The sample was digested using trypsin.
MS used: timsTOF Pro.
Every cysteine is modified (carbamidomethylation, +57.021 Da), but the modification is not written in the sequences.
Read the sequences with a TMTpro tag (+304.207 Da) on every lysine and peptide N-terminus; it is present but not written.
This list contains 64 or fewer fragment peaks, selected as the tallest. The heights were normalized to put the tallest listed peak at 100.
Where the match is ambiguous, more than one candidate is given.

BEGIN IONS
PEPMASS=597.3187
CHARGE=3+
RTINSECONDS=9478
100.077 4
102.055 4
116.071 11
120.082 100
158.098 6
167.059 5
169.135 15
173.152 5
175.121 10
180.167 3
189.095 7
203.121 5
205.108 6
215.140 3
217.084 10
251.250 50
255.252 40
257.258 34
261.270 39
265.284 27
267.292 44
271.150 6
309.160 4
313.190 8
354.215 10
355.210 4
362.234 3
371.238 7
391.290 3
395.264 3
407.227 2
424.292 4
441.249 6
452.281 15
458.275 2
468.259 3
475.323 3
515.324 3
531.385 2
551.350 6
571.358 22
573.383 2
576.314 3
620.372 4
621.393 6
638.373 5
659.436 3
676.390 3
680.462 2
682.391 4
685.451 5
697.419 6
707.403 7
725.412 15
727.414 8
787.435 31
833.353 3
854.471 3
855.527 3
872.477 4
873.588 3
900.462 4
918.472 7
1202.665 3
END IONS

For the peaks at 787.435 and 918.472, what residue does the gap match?
The distance between the peaks is 131.037, which fits the residue mass of methionine (M), 131.040.

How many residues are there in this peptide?
The peptide is 13 residues long.

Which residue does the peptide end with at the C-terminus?
Arginine [R].

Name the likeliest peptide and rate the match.
FVSSFMSELSPVR
P(correct): 99%

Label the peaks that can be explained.
immonium E	102.055
immonium F	120.082
y1+	175.121
y3-NH3+	354.215
y3+	371.238
a1+	424.292
y4-NH3+	441.249
b1+	452.281
y4+	458.275
b2+	551.350
y5+	571.358
b3-H2O+	620.372
b3+	638.373
y6-H2O+	682.391
a4+	697.419
b4-H2O+	707.403
b4+	725.412
y7+	787.435
b5-H2O+	854.471
b5+	872.477
y8-H2O+	900.462
y8+	918.472